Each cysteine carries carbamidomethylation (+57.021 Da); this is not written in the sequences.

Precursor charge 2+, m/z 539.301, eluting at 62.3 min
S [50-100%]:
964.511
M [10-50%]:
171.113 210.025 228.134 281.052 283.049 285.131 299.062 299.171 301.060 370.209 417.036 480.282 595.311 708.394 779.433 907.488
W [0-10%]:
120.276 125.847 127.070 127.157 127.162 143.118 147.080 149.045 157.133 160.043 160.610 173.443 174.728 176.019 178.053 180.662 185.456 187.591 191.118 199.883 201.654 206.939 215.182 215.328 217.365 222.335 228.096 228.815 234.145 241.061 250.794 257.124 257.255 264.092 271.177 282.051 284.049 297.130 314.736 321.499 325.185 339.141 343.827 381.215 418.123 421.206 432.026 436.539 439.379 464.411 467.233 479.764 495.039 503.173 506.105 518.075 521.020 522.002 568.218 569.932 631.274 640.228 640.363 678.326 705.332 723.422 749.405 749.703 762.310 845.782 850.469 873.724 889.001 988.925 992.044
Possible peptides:
1. IGGAAIDVFSK - almost certain, 99%
Elemental formula: C49H80N12O15
Theoretical neutral mass: 1076.5866 Da
Intensity explained: 42%
Bonds covered: 9 of 10
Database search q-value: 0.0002
Organism: Dehalococcoides mccartyi
Neutral mass: 1076.587 Da
Assigned peaks: 143.118: a2+ | 171.113: b2+ | 228.134: b3+ | 234.145: y2+ | 257.124: int(GGAA) | 271.177: a4+ | 299.171: b4+ | 370.209: b5+ | 381.215: y3+ | 480.282: y4+ | 595.311: y5+ | 708.394: y6+ | 779.433: y7+ | 850.469: y8+ | 907.488: y9+ | 964.511: y10+

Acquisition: Sample species: Dehalococcoides mccartyi CBDB1. Recorded for this sample: strain: CBDB1; material: cells; medium: carbonate-buffered synthetic medium with acetate, hydrogen and 1,2,3-trichlorobenzene. The digesting enzyme was trypsin.